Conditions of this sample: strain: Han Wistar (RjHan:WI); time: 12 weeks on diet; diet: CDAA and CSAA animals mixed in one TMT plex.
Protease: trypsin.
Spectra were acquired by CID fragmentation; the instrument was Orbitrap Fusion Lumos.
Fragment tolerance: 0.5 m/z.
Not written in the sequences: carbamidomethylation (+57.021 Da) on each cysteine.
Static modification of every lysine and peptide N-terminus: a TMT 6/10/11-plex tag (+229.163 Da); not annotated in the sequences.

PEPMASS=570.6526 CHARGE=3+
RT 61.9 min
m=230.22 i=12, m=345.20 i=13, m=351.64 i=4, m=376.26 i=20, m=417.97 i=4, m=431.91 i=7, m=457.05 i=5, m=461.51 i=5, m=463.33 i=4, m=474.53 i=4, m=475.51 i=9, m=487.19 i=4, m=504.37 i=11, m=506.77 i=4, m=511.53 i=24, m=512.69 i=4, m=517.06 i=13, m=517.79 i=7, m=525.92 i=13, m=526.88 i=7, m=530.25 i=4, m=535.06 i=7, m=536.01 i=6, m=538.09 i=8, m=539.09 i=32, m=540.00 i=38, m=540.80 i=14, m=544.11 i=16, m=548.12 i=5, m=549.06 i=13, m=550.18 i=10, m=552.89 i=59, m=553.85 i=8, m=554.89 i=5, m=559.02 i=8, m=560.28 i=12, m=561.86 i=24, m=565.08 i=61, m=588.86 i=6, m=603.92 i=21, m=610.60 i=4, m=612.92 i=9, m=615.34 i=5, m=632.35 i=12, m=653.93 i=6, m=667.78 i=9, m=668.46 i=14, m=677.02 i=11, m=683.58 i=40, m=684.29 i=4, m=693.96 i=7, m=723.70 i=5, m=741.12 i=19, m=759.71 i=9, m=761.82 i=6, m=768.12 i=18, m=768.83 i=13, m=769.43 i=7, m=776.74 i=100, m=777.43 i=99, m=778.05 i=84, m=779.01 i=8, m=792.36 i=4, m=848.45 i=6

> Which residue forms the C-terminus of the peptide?
That is lysine (K).

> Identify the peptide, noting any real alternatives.
DKCSEQQK [confident]

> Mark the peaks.
345.20 b1; 376.26 y1; 475.51 b4(2+); 504.37 y2; 540.00 b5(2+); 565.08 precursor-18(3+); 603.92 b6(2+); 615.34 y3-17; 632.35 y3; 667.78 b7(2+); 683.58 y7(2+); 848.45 y5

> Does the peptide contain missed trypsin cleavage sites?
1 altogether: after K2.

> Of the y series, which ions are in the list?
y1, y2, y3, y5 and y7.